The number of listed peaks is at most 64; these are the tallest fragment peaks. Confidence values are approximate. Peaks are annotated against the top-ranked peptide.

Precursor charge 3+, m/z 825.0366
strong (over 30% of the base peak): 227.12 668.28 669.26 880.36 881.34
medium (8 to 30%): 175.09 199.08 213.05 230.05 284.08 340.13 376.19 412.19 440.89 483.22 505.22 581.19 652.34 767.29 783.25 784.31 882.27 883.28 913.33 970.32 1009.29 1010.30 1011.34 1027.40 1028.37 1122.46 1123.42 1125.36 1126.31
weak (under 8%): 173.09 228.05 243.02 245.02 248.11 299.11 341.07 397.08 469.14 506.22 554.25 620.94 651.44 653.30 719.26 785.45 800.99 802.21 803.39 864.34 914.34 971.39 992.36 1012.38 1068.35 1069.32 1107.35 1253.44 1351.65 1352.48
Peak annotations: {"y1": 175.09, "y5": 505.22, "y6": 668.28, "y7": 783.25, "y8": 880.36, "y8++": 440.89, "y9": 1009.29, "y10": 1122.46, "b1": 397.08, "b1++": 199.08, "b3": 581.19, "b4": 652.34, "b5": 767.29, "b8": 1068.35, "b9": 1125.36, "y9-NH3": 992.36, "b2-H3PO4": 412.19, "b3-H3PO4": 483.22, "b4-H3PO4": 554.25, "b6-H3PO4": 784.31, "b6-H2O": 864.34, "b7-H3PO4": 913.33, "b8-H3PO4": 970.32, "b9-H3PO4": 1027.40, "b9-H2O": 1107.35, "b11-H3PO4": 1253.44, "y5 iso1": 506.22, "b4 iso1": 653.30, "b6-H3PO4 iso1": 785.45, "y8 iso1": 881.34, "b7-H3PO4 iso1": 914.34, "b8-H3PO4 iso1": 971.39, "y9 iso1": 1010.30, "b9-H3PO4 iso1": 1028.37, "y10 iso1": 1123.42}
Call: (tmt)-S(ph)LAADDEGGPELEPDYGTATR
Match probability: 99%
Molecular formula: C98[13C]4H159N25[15N]O43P
Cleavages seen: 13 of 20
From protein: Splicing regulator ARVCF (ARVCF, O00192)
Location: 267-287
Organism: Homo sapiens
Neutral mass: 2472.088 Da

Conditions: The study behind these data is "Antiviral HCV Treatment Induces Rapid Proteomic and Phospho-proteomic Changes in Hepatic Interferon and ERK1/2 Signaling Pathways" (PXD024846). This sample is of Homo sapiens origin. Sample conditions: material: liver biopsy; clinical group: chronic hepatitis C virus infection; treatment: before and after direct-acting antiviral therapy mixed in TMT plex. For these measurements the instrument was Orbitrap Fusion. Fragment masses are of low resolution, good to about 0.5 m/z.